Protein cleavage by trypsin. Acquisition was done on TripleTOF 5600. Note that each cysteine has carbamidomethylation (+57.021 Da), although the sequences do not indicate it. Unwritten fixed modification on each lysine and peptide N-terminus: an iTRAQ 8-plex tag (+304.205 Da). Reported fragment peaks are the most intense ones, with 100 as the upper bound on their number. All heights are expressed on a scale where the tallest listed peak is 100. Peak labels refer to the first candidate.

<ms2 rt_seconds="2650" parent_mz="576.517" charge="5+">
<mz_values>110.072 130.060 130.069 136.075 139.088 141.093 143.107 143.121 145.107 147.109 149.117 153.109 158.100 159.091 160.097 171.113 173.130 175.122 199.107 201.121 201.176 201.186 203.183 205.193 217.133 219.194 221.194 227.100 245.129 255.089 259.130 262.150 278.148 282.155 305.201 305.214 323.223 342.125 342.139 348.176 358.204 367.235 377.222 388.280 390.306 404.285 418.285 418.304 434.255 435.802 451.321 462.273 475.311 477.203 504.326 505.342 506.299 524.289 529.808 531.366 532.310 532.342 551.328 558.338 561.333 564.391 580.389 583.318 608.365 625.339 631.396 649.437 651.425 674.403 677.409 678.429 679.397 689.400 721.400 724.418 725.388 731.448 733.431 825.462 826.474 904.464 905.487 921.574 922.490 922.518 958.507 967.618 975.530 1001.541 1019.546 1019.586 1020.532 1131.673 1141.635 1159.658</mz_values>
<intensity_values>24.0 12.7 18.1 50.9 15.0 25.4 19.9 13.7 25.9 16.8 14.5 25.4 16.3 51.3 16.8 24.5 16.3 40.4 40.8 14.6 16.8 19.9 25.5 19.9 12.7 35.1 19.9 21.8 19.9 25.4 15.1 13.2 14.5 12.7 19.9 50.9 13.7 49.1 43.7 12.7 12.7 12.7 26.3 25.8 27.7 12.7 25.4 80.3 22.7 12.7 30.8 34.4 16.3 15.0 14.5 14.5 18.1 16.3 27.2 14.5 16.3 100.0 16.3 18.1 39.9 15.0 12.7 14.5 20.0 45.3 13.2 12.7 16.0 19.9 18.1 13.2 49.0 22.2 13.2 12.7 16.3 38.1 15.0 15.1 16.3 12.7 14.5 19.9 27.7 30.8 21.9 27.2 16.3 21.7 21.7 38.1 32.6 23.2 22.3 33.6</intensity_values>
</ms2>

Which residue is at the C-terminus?
R, that is, arginine.

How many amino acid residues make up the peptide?
19 residues long.

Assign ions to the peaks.
136.075	Imm-Y
175.122	y1
305.214	tag ion
390.306	a1
418.304	b1
524.289	y4
532.342	b2
625.339	y5
651.425	a3
679.397	b3
825.462	y7
905.487	b5
922.490	y8
1001.541	y9-H2O
1019.546	y9
1020.532	b6

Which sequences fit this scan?
INFPEDYPFKPPTVTFTTR
Estimated confidence: 99%